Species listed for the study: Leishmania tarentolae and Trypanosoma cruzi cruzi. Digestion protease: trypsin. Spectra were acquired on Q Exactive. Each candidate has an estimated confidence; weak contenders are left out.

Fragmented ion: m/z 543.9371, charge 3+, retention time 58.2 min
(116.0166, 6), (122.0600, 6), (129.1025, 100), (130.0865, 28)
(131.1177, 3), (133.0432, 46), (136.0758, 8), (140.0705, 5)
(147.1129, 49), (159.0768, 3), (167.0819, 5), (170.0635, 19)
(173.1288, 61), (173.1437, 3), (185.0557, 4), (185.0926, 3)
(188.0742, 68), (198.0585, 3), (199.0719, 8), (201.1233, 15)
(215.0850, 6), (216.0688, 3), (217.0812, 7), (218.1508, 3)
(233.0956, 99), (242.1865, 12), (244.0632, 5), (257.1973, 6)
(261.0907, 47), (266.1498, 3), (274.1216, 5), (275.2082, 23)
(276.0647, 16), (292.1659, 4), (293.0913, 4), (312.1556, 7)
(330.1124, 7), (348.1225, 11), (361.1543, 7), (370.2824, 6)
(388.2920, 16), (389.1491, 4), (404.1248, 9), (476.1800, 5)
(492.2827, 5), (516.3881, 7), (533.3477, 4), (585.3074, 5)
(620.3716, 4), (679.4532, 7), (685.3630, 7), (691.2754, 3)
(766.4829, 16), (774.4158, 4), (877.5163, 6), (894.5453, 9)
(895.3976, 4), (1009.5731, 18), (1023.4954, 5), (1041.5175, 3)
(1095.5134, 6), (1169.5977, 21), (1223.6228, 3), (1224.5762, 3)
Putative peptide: MESLC[Carbamidomethyl]DQSYKLKK (prob. 0.99)
PTMs: carbamidomethylation on C5; Chemical formula: C69H116N18O23S2; Mass error: -0.5 ppm; Bond coverage: 11 of 12; Neutral mass: 1628.789 Da; Residues the ladder does not order: M1-E2
Annotated peaks:
mz,ion
147.11,y1
275.21,y2
388.29,y3
516.39,y4
679.45,y5
766.48,y6
894.55,y7
1009.57,y8
1169.60,y9
585.31,y9^2
685.36,y11^2
261.09,b2
348.12,b3
129.10,y1-H2O
130.09,y1-NH3
257.20,y2-H2O
370.28,y3-H2O
877.52,y7-NH3
330.11,b3-H2O
233.10,a2
173.13,int. SL-CO
199.07,int. ES-H2O
201.12,int. SL
217.08,int. ES
242.19,int. KL
274.12,int. LC[Carbamidomethyl]
276.06,int. C[Carbamidomethyl]D
292.17,int. YK
361.15,int. SLC[Carbamidomethyl]
389.15,int. LC[Carbamidomethyl]D
404.12,int. C[Carbamidomethyl]DQ
476.18,int. SLC[Carbamidomethyl]D
492.28,int. SYKL
533.35,int. YKLK
133.04,imm(C(cam))
136.08,imm(Y)